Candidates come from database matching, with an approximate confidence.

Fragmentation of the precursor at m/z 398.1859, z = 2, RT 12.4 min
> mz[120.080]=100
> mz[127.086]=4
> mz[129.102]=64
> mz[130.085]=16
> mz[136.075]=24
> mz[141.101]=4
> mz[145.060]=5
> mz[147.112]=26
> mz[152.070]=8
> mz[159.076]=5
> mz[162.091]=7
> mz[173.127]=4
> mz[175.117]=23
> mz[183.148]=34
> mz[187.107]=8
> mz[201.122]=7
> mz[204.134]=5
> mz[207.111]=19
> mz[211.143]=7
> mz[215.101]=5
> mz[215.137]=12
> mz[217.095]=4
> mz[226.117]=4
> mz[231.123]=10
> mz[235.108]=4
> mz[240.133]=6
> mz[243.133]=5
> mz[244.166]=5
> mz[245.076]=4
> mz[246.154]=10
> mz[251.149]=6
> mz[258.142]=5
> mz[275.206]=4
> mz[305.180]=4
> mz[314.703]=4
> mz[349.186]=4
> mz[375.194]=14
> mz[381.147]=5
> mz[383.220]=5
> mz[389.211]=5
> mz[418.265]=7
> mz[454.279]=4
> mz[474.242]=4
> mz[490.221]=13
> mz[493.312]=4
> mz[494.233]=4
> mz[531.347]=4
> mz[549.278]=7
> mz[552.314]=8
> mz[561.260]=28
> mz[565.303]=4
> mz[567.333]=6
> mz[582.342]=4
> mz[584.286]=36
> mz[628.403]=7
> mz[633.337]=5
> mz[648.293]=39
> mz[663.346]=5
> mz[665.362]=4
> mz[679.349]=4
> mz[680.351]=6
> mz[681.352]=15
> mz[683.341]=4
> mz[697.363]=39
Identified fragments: 120.080 immonium F | 175.117 y1+ | 207.111 a2+ | 217.095 b2-H2O+ | 235.108 b2+ | 246.154 y2+ | 375.194 y3+ | 490.221 y4+ | 561.260 y5+ | 648.293 y6+
Call: FSADEAR [99%]
PTMs: none
Monoisotopic mass: 794.3559 Da
Matched intensity: 34%
Bonds covered: 6 of 6
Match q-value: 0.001
Protein match: Pre-mRNA-splicing factor 8 homolog (prp-8, P34369)
Protein positions: 1093-1099
Measured neutral mass: 794.357 Da
Order taken from the database: none

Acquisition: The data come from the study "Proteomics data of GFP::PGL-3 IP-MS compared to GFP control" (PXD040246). Source species: Caenorhabditis elegans. Experimental condition: material: embryos; treatment: heat stress (26 °C); extract: GFP-Trap immunoprecipitation. Enzyme used for proteolysis: trypsin. Data were collected with HCD fragmentation on Orbitrap Exploris 480.